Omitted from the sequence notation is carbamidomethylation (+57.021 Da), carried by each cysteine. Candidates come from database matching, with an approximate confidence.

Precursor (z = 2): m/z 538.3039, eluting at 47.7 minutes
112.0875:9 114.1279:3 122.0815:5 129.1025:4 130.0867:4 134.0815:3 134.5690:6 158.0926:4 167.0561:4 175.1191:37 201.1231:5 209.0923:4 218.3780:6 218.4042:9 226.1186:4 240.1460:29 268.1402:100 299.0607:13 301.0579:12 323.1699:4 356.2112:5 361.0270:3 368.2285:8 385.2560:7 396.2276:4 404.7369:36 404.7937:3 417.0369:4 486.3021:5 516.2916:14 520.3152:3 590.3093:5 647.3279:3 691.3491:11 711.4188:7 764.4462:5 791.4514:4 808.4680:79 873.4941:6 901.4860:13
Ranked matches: {"(pyro)-QRPPQTPLR": 0.99}
Elemental formula: C47H78N16O13; Calculated mass: 1074.5934 Da; Matched intensity: 76%; Protein: Constitutive coactivator of PPAR-gamma-like protein 1 (FAM120A, Q9NZB2); Species: Homo sapiens; Residues whose order the peaks leave open: Q1-R2, P4-Q5, P7-L8
Peak annotations: {"immonium R-NH3": 112.0875, "y_1-NH3": 158.0926, "y_1": 175.1191, "int(PQ)": 226.1186, "a_2": 240.1460, "b_2": 268.1402, "int(PPQ)": 323.1699, "y_6++": 356.2112, "y_3-NH3": 368.2285, "y_3": 385.2560, "y_7-NH3++": 396.2276, "y_7++": 404.7369, "y_4": 486.3021, "b_5": 590.3093, "b_6": 691.3491, "y_6": 711.4188, "y_7": 808.4680, "a_8": 873.4941, "b_8": 901.4860}

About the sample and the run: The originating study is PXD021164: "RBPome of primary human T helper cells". Sampled organism(s): Homo sapiens. Experimental condition: material: induced regulatory CD4+ T cells; treatment: UV crosslinking; extract: oligo-dT RNA interactome capture eluate, RNase treated. Proteins were digested with trypsin. Note that the data were acquired on Q Exactive HF with HCD fragmentation.